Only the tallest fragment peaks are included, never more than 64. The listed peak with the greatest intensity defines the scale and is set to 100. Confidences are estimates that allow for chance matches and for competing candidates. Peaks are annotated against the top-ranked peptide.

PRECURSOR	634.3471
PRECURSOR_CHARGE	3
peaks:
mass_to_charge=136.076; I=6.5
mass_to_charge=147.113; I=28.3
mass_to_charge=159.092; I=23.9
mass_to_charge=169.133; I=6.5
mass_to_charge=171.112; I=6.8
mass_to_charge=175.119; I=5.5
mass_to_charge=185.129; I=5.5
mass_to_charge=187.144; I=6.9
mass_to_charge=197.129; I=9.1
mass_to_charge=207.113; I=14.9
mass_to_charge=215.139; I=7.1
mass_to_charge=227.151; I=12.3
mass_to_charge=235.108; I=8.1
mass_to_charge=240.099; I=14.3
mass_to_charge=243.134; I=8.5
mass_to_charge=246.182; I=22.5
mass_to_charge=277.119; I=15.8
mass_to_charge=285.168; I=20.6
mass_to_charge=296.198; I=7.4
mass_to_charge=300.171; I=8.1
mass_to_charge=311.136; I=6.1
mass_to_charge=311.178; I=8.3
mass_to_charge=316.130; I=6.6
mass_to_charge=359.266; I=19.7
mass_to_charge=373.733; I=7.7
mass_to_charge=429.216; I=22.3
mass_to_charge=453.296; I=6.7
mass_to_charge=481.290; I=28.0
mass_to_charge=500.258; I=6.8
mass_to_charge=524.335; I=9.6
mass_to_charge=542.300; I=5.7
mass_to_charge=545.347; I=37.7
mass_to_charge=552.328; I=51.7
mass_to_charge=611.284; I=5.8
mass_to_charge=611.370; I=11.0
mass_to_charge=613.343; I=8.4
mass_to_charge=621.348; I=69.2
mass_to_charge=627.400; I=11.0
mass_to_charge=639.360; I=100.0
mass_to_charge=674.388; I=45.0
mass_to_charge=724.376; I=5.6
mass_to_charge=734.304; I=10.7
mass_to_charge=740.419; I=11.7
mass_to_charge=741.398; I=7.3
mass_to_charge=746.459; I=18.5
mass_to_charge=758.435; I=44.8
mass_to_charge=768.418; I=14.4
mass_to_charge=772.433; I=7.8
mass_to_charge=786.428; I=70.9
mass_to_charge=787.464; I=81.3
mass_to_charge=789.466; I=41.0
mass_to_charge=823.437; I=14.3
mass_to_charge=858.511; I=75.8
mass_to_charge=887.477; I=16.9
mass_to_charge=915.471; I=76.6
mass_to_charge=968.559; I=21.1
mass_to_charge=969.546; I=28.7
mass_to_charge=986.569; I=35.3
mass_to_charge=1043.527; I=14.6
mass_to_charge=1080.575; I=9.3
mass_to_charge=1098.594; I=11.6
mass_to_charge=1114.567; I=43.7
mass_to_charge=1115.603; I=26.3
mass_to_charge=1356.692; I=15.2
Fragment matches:
ion	m/z
y1+ +K	147.113
y2+ +V	246.182
y3+ +L	359.266
y4+ +W	545.347
y5+ +E	674.388
y7+ +AL	858.511
y8+ +Q	986.569
y9+ +E	1115.603
b2+ +RQ	285.168
b4+ +PV	481.290
b5+ +A	552.328
b6+ +S	639.360
b7+ +F	786.428
b8+ +E	915.471
b9+ +Q	1043.527
b10+ +A	1114.567
b12+ +LE	1356.692
y8-H2O+	968.559
y8-NH3+	969.546
y9-NH3+	1098.594
b6-H2O+	621.348
b6-H2O++	311.178
b7-H2O+	768.418
a4+	453.296
a5+	524.335
a6+	611.370
a7+	758.435
a8+	887.477
internal PV-CO	169.133
internal VA	171.112
internal AL	185.129
internal PV	197.129
internal SF-CO	207.113
internal LE-CO	215.139
internal SF	235.108
internal LE	243.134
internal FE	277.119
internal WL	300.171
internal EW	316.130
internal LEW	429.216
internal ALEW	500.258
internal LEWL	542.300
imm W	159.092
Best match: RQPVASFEQALEWLVK 99%
Mods: none
Elemental formula: C88H137N23O24
Theoretical neutral mass: 1900.0207 Da
Matched intensity: 79%
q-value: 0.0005
Observed mass: 1900.019 Da

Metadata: Organism of origin: Enterobacter cloacae. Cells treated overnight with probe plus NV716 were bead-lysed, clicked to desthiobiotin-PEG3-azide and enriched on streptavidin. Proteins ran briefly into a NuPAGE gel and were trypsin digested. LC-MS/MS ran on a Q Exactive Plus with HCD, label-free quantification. The sample: strain: ATCC 23355; material: cell lysate; extract: streptavidin enrichment of click-labelled proteins. The enzyme used for digestion was trypsin. For these measurements the instrument was Q Exactive Plus. The software merged each recognised isotope cluster into one peak at charge 1.